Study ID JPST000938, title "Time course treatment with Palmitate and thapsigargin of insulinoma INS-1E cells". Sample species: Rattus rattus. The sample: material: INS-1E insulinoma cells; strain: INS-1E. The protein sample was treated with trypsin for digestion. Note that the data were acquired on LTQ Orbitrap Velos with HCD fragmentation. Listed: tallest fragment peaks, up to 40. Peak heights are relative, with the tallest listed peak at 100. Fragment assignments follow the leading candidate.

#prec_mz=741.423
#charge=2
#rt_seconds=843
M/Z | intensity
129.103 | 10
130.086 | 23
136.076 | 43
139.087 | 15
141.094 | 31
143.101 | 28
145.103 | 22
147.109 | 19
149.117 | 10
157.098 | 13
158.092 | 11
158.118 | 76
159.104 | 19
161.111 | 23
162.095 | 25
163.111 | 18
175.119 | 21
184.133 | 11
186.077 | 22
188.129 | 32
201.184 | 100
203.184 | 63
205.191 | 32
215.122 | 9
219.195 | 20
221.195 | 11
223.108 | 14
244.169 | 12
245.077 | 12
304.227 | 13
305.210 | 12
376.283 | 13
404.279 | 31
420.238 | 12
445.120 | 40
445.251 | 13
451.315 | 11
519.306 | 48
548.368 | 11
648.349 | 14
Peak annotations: 451.315 (y1) | 548.368 (y2) | 404.279 (b1) | 519.306 (b2) | 648.349 (b3) | 376.283 (a1) | 305.210 (intact tag)
Sequence: (+304.21)-VDEANTPK(+304.21), strong, 90%
PTMs: an iTRAQ 8-plex tag on the N-terminus and an iTRAQ 8-plex tag on K8
Elemental formula: C50[13C]14H108N16[15N]2O21
Share of listed intensity explained: 15%
Cleavages seen: 5 of 7
Observed mass: 1480.831 Da
Stretches of unproven order: A4-T6